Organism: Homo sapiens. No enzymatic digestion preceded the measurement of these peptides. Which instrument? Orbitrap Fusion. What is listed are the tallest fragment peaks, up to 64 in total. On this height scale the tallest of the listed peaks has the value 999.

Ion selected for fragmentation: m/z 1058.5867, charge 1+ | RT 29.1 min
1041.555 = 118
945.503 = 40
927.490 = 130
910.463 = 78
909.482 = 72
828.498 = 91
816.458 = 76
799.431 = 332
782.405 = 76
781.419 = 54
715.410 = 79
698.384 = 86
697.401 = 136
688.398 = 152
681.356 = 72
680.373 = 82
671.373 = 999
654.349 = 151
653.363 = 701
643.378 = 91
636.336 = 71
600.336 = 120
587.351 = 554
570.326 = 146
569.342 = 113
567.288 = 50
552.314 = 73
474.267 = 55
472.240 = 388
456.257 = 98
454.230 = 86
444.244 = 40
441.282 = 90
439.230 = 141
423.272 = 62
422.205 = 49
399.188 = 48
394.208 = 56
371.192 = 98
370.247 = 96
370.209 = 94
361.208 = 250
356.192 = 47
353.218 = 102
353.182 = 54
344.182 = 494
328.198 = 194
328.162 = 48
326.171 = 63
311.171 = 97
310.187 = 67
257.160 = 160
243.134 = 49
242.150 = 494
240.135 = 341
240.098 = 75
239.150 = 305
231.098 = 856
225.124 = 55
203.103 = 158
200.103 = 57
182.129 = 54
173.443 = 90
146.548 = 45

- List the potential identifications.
  TELQKAQQI
Posterior probability: 0.99

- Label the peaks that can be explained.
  [(587.351, "y5+"), (715.410, "y6+"), (828.498, "y7+"), (231.098, "b2+"), (344.182, "b3+"), (472.240, "b4+"), (600.336, "b5+"), (671.373, "b6+"), (799.431, "b7+"), (927.490, "b8+"), (242.150, "y2-H2O+"), (370.209, "y3-H2O+"), (570.326, "y5-NH3+"), (698.384, "y6-NH3+"), (454.230, "b4-H2O+"), (653.363, "b6-H2O+"), (654.349, "b6-NH3+"), (781.419, "b7-H2O+"), (782.405, "b7-NH3+"), (909.482, "b8-H2O+"), (910.463, "b8-NH3+"), (203.103, "a2+"), (444.244, "a4+"), (643.378, "a6+"), (1041.555, "parent-NH3+"), (200.103, "int AQ"), (225.124, "int EL-H2O"), (243.134, "int EL"), (257.160, "int QK"), (328.162, "int AQQ"), (328.198, "int QKA"), (353.182, "int ELQ-H2O"), (370.247, "int LQK"), (371.192, "int ELQ"), (441.282, "int LQKA"), (456.257, "int QKAQ")]

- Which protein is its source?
  Desmoplakin (DSP, P15924), residues 830 to 838.

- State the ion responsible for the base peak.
  The peak at m/z 671.373 comes from b6+, that is, the first 6 residues (TELQKA), charge 1+.

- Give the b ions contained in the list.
  b2, b3, b4, b5, b6, b7 and b8.